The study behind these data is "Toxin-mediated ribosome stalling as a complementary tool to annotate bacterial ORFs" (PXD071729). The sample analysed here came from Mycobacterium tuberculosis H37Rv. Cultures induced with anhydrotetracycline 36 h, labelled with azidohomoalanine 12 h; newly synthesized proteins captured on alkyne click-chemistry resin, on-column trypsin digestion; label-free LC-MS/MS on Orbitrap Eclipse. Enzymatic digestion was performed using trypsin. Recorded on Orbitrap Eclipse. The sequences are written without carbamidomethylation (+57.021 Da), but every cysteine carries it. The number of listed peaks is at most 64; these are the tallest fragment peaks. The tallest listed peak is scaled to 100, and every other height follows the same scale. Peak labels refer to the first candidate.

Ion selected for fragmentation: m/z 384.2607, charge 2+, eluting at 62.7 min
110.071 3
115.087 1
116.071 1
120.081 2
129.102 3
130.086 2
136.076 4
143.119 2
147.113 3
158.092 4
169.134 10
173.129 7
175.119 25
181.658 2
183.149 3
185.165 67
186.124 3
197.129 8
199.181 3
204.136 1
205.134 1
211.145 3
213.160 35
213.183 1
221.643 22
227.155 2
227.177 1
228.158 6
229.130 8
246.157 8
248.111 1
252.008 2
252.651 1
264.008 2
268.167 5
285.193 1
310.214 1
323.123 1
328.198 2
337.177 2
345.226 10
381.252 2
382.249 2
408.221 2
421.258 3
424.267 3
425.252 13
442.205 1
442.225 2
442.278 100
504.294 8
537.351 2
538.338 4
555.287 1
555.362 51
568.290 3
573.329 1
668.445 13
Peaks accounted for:
158.092: y1-NH3
169.134: int(PV-CO)
175.119: y1
183.149: int(LP-CO)
185.165: a2
197.129: int(PV)
199.181: int(LL-CO)
211.145: int(LP)
213.160: b2
221.643: y4++
227.177: int(LL)
229.130: y2-NH3
246.157: y2
268.167: int(PVA)
310.214: int(LPV)
328.198: y3-NH3
345.226: y3
381.252: int(LPVA)
424.267: y4-H2O
425.252: y4-NH3
442.278: y4
538.338: y5-NH3
555.362: y5
668.445: y6
ID: VLLPVAR
Confidence in the match: very strong, 99%
PTMs: none; Elemental formula: C36H66N10O8; Precursor mass error: +0.4 ppm; Explained intensity: 83%; Backbone bonds with an ion: 6 of 6; Protein match: 5-formyltetrahydrofolate cyclo-ligase (Rv0992c, O05575); Position in protein: 72-78; Taxon: Mycobacterium tuberculosis; Order taken from the database: none